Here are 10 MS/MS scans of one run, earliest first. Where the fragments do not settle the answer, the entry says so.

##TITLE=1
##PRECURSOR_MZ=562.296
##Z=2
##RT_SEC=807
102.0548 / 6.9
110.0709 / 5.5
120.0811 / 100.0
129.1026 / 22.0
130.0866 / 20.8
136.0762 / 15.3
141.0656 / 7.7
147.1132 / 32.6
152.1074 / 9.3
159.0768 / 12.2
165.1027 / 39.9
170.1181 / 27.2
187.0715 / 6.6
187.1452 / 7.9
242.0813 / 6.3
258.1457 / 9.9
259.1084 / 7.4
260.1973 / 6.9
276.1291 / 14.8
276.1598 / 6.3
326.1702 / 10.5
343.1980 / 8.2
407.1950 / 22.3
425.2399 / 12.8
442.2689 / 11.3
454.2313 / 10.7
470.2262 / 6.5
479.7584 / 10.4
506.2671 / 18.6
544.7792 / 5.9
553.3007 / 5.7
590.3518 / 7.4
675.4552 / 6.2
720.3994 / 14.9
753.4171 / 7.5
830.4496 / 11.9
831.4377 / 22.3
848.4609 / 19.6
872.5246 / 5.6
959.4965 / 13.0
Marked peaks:
* 147.1132 = y1+
* 276.1598 = y2+
* 407.1950 = y3+
* 506.2671 = y4+
* 720.3994 = y5+
* 848.4609 = y6+
* 129.1026 = y1-H2O+
* 130.0866 = y1-NH3+
* 258.1457 = y2-H2O+
* 830.4496 = y6-H2O+
* 831.4377 = y6-NH3+
* 959.4965 = y7-NH3+
* 479.7584 = y7-H2O++
* 259.1084 = b2-NH3+
* 343.1980 = int. QK(hib)
* 442.2689 = int. QK(hib)V
* 102.0548 = imm E
* 120.0811 = imm F
Candidate: FQQK(hib)VMEK
Probability: 90%

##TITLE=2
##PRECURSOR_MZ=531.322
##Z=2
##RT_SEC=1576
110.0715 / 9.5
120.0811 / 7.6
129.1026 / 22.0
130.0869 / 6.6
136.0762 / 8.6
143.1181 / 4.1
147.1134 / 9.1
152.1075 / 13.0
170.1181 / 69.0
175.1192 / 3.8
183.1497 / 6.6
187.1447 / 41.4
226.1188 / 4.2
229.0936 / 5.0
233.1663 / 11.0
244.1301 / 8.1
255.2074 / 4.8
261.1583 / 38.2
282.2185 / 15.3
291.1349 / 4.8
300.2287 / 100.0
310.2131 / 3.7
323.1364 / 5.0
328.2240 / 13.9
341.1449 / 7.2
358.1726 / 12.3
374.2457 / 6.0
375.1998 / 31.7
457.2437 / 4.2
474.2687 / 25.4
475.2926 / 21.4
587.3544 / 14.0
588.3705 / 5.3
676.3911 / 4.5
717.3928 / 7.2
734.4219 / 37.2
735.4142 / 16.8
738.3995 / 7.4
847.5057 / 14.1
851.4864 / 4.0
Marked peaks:
* 147.1134 = y1+
* 261.1583 = y2+
* 375.1998 = y3+
* 474.2687 = y4+
* 587.3544 = y5+
* 734.4219 = y6+
* 847.5057 = y7+
* 328.2240 = b2+
* 475.2926 = b3+
* 129.1026 = y1-H2O+
* 130.0869 = y1-NH3+
* 244.1301 = y2-NH3+
* 358.1726 = y3-NH3+
* 457.2437 = y4-NH3+
* 717.3928 = y6-NH3+
* 310.2131 = b2-H2O+
* 187.1447 = a1+
* 300.2287 = a2+
* 229.0936 = int. NN
* 374.2457 = int. LFL
* 120.0811 = imm F
Candidate: K(hib)LFLVNNK
Probability: 90%

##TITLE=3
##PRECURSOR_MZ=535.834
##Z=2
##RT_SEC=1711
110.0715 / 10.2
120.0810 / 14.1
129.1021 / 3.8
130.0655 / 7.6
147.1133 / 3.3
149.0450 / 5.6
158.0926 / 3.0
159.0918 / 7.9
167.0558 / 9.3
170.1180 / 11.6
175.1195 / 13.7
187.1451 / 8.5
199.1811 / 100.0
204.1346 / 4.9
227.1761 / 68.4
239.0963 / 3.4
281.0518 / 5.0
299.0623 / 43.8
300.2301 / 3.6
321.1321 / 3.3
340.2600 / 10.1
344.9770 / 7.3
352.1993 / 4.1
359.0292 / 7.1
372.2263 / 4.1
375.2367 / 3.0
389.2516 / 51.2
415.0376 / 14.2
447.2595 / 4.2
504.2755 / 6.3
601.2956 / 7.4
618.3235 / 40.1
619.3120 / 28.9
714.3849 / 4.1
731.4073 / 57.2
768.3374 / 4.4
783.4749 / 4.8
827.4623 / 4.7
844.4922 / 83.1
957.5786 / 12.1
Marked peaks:
* 175.1195 = y1+
* 389.2516 = y2+
* 504.2755 = y3+
* 618.3235 = y4+
* 731.4073 = y5+
* 844.4922 = y6+
* 957.5786 = y7+
* 227.1761 = b2+
* 340.2600 = b3+
* 158.0926 = y1-NH3+
* 372.2263 = y2-NH3+
* 601.2956 = y4-NH3+
* 714.3849 = y5-NH3+
* 827.4623 = y6-NH3+
* 199.1811 = a2+
Candidate: LLLLNDK(hib)R
Probability: 90%

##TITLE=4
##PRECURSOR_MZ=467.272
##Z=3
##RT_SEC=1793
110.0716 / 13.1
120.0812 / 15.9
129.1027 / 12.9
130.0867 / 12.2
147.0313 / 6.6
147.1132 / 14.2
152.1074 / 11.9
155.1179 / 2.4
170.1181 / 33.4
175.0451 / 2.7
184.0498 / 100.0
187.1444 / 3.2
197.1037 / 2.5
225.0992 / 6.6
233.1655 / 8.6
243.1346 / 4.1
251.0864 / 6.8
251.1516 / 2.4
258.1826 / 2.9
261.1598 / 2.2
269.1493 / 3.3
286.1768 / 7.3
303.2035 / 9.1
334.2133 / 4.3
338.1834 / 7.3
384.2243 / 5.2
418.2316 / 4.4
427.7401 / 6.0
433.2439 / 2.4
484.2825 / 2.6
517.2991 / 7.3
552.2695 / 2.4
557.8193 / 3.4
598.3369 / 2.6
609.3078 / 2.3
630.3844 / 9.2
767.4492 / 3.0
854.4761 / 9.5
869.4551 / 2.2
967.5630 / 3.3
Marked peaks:
* 147.1132 = y1+
* 303.2035 = y3+
* 152.1074 = y3++
* 418.2316 = y4+
* 517.2991 = y5+
* 630.3844 = y6+
* 767.4492 = y7+
* 384.2243 = y7++
* 854.4761 = y8+
* 427.7401 = y8++
* 967.5630 = y9+
* 484.2825 = y9++
* 557.8193 = y10++
* 286.1768 = b2+
* 433.2439 = b3+
* 129.1027 = y1-H2O+
* 130.0867 = y1-NH3+
* 269.1493 = b2-NH3+
* 258.1826 = a2+
* 197.1037 = int. SH-CO
* 225.0992 = int. SH
* 233.1655 = int. FL-CO
* 251.1516 = int. HL
* 261.1598 = int. FL
* 338.1834 = int. LSH
* 110.0716 = imm H
* 120.0812 = imm F
Candidate: AK(hib)FLSHLVDGVK
Probability: 90%

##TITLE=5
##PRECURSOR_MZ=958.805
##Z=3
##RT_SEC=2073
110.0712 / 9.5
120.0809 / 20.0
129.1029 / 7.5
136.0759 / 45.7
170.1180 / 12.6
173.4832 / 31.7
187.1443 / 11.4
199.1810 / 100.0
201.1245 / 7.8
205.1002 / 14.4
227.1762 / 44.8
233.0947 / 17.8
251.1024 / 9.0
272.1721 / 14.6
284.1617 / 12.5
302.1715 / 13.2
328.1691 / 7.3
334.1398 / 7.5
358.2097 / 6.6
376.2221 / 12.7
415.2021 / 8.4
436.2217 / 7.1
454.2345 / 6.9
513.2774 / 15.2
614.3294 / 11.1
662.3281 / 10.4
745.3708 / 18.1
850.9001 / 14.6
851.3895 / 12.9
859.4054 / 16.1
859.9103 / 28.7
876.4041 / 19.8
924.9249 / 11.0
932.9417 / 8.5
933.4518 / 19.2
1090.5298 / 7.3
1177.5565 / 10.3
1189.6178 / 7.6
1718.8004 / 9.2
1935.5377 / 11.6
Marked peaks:
* 376.2221 = y3+
* 513.2774 = y4+
* 614.3294 = y5+
* 745.3708 = y6+
* 876.4041 = y7+
* 1090.5298 = y8+
* 1177.5565 = y9+
* 859.4054 = y14++
* 932.9417 = y15++
* 227.1762 = b2+
* 129.1029 = y1-H2O+
* 358.2097 = y3-H2O+
* 850.9001 = y14-NH3++
* 199.1810 = a2+
* 201.1245 = int. SL
* 205.1002 = int. TM-CO
* 233.0947 = int. TM
* 251.1024 = int. YS
* 284.1617 = int. SK(hib)-H2O
* 302.1715 = int. SK(hib)
* 110.0712 = imm H
* 120.0809 = imm F
* 136.0759 = imm Y
* 859.9103 = y14++ isotope
Candidate: LIYSTSLTMFPTNNNSK(hib)MMTHQTK
Probability: 40%

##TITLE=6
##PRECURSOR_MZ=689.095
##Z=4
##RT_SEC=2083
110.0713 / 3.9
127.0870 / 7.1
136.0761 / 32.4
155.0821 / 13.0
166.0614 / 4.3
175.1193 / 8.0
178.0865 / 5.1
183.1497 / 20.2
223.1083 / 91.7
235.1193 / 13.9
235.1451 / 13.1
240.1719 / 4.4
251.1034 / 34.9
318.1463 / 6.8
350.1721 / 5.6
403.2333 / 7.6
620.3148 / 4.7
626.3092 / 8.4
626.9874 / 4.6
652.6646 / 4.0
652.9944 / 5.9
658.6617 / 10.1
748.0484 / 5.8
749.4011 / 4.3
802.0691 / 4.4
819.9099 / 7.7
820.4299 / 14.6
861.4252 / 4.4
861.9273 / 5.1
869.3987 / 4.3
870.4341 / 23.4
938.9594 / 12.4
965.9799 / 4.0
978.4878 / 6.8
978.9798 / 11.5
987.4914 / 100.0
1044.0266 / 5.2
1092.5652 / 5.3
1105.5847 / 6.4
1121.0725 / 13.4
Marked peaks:
* 175.1193 = y1+
* 749.4011 = y5+
* 820.4299 = y6+
* 1105.5847 = y8+
* 819.9099 = y12++
* 870.4341 = y13++
* 938.9594 = y14++
* 626.3092 = y14+++
* 987.4914 = y15++
* 658.6617 = y15+++
* 1044.0266 = y16++
* 1092.5652 = y17++
* 1121.0725 = y18++
* 802.0691 = y19+++
* 251.1034 = b2+
* 350.1721 = b3+
* 861.4252 = y13-H2O++
* 861.9273 = y13-NH3++
* 978.4878 = y15-H2O++
* 978.9798 = y15-NH3++
* 223.1083 = a2+
* 127.0870 = int. GP-CO
* 155.0821 = int. GP
* 235.1193 = int. PH
* 318.1463 = int. YGP
* 110.0713 = imm H
* 136.0761 = imm Y
Candidate: SYVYGPIPHTFDRDWVAMQTK(hib)R
Probability: 85%

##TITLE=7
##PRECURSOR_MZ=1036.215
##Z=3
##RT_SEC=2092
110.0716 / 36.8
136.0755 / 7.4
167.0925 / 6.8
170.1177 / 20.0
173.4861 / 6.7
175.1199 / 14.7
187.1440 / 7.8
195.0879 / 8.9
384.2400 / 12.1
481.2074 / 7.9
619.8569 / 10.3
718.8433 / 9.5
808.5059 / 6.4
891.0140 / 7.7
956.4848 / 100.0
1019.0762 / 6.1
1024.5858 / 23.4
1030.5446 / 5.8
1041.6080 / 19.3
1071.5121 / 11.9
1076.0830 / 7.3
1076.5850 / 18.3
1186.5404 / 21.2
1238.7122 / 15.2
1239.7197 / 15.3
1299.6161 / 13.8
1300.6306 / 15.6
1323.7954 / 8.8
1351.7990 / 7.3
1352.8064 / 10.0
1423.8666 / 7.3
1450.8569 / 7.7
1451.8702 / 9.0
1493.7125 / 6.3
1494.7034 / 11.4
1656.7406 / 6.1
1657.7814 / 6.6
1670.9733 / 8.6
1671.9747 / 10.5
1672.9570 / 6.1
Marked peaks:
* 175.1199 = y1+
* 956.4848 = y8+
* 1071.5121 = y9+
* 1186.5404 = y10+
* 1299.6161 = y11+
* 718.8433 = y12++
* 1493.7125 = y13+
* 1656.7406 = y14+
* 384.2400 = b3+
* 808.5059 = b7+
* 1024.5858 = b9+
* 1238.7122 = b10+
* 619.8569 = b10++
* 1351.7990 = b11+
* 1450.8569 = b12+
* 1670.9733 = b14+
* 1076.0830 = b18++
* 1030.5446 = precursor-NH3+++
* 167.0925 = int. GH-CO
* 195.0879 = int. GH
* 481.2074 = int. HLDD
* 110.0716 = imm H
* 136.0755 = imm Y
* 1076.5850 = b18++ isotope
* 1239.7197 = b10+ isotope
* 1300.6306 = y11+ isotope
* 1352.8064 = b11+ isotope
* 1451.8702 = b12+ isotope
* 1671.9747 = b14+ isotope
Candidate: LNRPLTLSEK(hib)IVYGHLDDPANQEIER
Probability: 90%

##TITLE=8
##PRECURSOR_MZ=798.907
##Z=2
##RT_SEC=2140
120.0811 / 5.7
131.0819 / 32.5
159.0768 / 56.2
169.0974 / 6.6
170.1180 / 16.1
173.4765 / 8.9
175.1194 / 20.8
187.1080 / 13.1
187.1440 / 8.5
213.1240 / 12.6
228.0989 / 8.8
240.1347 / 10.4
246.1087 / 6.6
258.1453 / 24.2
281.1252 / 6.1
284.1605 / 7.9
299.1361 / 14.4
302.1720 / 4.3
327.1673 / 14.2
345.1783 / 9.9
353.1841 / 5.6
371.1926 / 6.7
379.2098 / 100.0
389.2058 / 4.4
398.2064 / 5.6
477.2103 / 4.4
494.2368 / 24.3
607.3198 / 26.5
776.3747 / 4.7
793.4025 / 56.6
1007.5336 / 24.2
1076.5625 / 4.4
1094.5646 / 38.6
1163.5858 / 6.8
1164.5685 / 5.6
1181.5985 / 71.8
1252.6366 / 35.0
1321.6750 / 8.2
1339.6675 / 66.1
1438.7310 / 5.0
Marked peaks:
* 175.1194 = y1+
* 379.2098 = y3+
* 494.2368 = y4+
* 607.3198 = y5+
* 793.4025 = y6+
* 1007.5336 = y7+
* 1094.5646 = y8+
* 1181.5985 = y9+
* 1252.6366 = y10+
* 1339.6675 = y11+
* 1438.7310 = y12+
* 159.0768 = b2+
* 258.1453 = b3+
* 345.1783 = b4+
* 477.2103 = y4-NH3+
* 776.3747 = y6-NH3+
* 1076.5625 = y8-H2O+
* 1163.5858 = y9-H2O+
* 1164.5685 = y9-NH3+
* 240.1347 = b3-H2O+
* 327.1673 = b4-H2O+
* 398.2064 = b5-H2O+
* 131.0819 = a2+
* 169.0974 = int. VS-H2O
* 187.1080 = int. VS
* 228.0989 = int. SAS-H2O
* 246.1087 = int. SAS
* 284.1605 = int. SK(hib)-H2O
* 302.1720 = int. SK(hib)
* 371.1926 = int. SSK(hib)-H2O
* 389.2058 = int. SSK(hib)
* 120.0811 = imm F
Candidate: SAVSASSK(hib)WLDGFR
Probability: 90%

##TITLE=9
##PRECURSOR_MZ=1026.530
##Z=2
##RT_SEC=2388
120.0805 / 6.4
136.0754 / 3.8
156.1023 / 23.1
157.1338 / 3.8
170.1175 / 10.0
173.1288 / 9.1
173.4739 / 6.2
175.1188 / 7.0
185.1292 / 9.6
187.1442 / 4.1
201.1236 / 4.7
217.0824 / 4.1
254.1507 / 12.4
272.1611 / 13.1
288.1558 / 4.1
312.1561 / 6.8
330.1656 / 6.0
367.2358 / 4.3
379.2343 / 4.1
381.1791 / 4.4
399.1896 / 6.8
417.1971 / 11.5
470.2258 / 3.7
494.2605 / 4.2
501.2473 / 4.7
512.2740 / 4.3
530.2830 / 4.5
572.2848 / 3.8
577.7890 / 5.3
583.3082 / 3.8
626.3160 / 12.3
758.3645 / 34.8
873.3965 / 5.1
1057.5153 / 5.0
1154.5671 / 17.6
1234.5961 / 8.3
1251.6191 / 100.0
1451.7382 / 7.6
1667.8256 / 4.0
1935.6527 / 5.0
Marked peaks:
* 175.1188 = y1+
* 501.2473 = y3+
* 572.2848 = y4+
* 758.3645 = y5+
* 873.3965 = y6+
* 1057.5153 = y8+
* 1154.5671 = y9+
* 577.7890 = y9++
* 1251.6191 = y10+
* 626.3160 = y10++
* 1451.7382 = y11+
* 1667.8256 = y13+
* 185.1292 = b2+
* 272.1611 = b3+
* 1234.5961 = y10-NH3+
* 254.1507 = b3-H2O+
* 367.2358 = b4-H2O+
* 583.3082 = b6-H2O+
* 157.1338 = a2+
* 173.1288 = int. SL-CO
* 201.1236 = int. SL
* 217.0824 = int. SE
* 288.1558 = int. SLS
* 312.1561 = int. EK(lac)-H2O
* 330.1656 = int. EK(lac)
* 379.2343 = int. PPAI
* 399.1896 = int. SEK(lac)-H2O
* 417.1971 = int. SEK(lac)
* 494.2605 = int. PPAID
* 530.2830 = int. LSEK(lac)
* 136.0754 = imm Y
Candidate: LASLSEK(lac)PPAIDWAYYR
Probability: 90%

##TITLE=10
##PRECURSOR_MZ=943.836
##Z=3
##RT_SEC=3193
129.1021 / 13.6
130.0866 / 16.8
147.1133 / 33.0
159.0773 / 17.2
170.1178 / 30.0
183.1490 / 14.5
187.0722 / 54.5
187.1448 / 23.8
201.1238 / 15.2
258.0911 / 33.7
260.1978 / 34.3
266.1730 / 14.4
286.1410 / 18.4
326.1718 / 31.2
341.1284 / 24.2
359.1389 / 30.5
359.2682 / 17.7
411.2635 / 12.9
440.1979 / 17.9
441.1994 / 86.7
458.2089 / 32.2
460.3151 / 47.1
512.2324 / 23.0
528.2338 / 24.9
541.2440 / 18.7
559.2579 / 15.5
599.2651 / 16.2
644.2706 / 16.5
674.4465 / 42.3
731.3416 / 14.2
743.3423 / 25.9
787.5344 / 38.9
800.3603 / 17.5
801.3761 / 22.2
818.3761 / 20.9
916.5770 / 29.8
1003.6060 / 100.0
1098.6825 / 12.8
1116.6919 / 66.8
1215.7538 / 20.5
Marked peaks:
* 147.1133 = y1+
* 260.1978 = y2+
* 359.2682 = y3+
* 460.3151 = y4+
* 674.4465 = y5+
* 787.5344 = y6+
* 916.5770 = y7+
* 1003.6060 = y8+
* 1116.6919 = y9+
* 1215.7538 = y10+
* 187.0722 = b2+
* 286.1410 = b3+
* 644.2706 = b6+
* 743.3423 = b7+
* 129.1021 = y1-H2O+
* 130.0866 = y1-NH3+
* 1098.6825 = y9-H2O+
* 159.0773 = a2+
* 201.1238 = int. TV
* 258.0911 = int. PC(cam)
* 326.1718 = int. EVP
* 341.1284 = int. PC(cam)T-H2O
* 359.1389 = int. PC(cam)T
* 441.1994 = int. PLDD
* 458.2089 = int. VPC(cam)T
* 559.2579 = int. PC(cam)TVT
Candidate: GEVPC(cam)TVTTASPLDDAVLSELK(hib)TVLK
Probability: 90%

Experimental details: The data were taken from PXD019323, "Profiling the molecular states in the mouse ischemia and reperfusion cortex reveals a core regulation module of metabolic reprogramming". The biological material was derived from Mus musculus. Brain tissue lysed in 8 M urea, reduced, alkylated, trypsin digested; lactylpeptides enriched with pan anti-lactyllysine antibody beads; nanoLC (EASY-nLC 1000, 15 cm C18) on Q Exactive Plus, DDA top 12. Protein cleavage by trypsin. Peptides were fragmented with HCD and the spectra were recorded on Q Exactive Plus.